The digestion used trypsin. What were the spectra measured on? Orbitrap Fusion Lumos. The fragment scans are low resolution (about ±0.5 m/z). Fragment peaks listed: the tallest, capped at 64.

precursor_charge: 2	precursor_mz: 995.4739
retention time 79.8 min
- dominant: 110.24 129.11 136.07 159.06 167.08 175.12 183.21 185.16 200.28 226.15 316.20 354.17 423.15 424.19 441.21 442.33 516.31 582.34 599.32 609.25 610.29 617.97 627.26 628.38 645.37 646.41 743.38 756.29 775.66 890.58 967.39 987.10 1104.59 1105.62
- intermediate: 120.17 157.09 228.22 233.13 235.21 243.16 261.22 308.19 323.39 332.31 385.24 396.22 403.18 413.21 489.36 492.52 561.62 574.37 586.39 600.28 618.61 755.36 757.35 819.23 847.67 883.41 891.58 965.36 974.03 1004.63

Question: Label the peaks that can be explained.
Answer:
645.37,y5
441.21,b4
175.12,y1
609.25,b5-H2O
354.17,b3
423.15,b4-H2O
617.97,y10 2+
627.26,b5
159.06,imm W
646.41,y5 isotope
516.31,y4
775.66,y12 2+
599.32,a5
442.33,b4 isotope
756.29,b6
226.15,b2
413.21,a4
120.17,imm F
157.09,y1-H2O

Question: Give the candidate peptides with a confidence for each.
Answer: {"(pyro)-QNQSWEITLFDEQGRR": "99%"}

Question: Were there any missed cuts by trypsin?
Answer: 1 altogether: after R15.

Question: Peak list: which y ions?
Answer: y1, y4, y5, y10 and y12.

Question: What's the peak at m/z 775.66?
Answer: Ion y12 2+ is the peak at m/z 775.66: the last 12 residues (WEITLFDEQGRR), charge 2+.